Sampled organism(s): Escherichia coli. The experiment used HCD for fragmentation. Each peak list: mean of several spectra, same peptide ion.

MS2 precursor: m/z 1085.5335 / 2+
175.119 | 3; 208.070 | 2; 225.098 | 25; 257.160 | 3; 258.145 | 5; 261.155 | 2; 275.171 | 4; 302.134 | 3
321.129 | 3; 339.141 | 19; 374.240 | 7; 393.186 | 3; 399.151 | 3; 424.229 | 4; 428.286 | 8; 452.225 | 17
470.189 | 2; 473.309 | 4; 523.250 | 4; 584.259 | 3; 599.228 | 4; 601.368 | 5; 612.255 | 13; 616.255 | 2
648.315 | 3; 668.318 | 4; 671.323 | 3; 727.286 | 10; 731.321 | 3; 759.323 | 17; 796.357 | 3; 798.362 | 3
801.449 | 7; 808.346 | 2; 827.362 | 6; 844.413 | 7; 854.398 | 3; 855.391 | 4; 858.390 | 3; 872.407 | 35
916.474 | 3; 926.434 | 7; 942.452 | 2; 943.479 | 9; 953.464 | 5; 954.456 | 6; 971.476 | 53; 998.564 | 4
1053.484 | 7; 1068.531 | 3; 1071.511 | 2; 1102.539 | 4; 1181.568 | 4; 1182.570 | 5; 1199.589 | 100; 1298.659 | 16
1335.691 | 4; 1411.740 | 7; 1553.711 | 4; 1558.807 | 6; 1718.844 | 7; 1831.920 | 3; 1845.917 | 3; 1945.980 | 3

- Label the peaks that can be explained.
  275.171 [y2 +QK], 374.240 [y3 +V], 473.309 [y4 +V], 601.368 [y5 +Q], 801.449 [y7 +AE], 916.474 [y8 +D], 1102.539 [y10 +GE], 1199.589 [y11 +P], 1298.659 [y12 +V], 1411.740 [y13 +L], 1558.807 [y14 +F], 1718.844 [y15 +C(+57.02)], 1831.920 [y16 +L], 1945.980 [y17 +N], 225.098 [b2 +SH], 339.141 [b3 +N], 452.225 [b4 +L], 612.255 [b5 +C(+57.02)], 759.323 [b6 +F], 872.407 [b7 +L], 971.476 [b8 +V], 1068.531 [b9 +P], 257.160 [y2-H2O], 258.145 [y2-NH3], 1181.568 [y11-H2O], 1182.570 [y11-NH3], 321.129 [b3-H2O], 854.398 [b7-H2O], 953.464 [b8-H2O], 954.456 [b8-NH3], 424.229 [a4], 584.259 [a5], 731.321 [a6], 844.413 [a7], 943.479 [a8], 261.155 [int(FL)], 399.151 [int(PGED)], 470.189 [int(PGEDA)], 599.228 [int(PGEDAE)]

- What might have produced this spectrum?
  SHNLC(+57.02)FLVPGEDAEQVVQK (prob. 99%)

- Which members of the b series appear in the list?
  b2, b3, b4, b5, b6, b7, b8 and b9.

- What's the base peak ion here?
  That's y11 at m/z 1199.589, in other words the last 11 residues (PGEDAEQVVQK), charge 1+.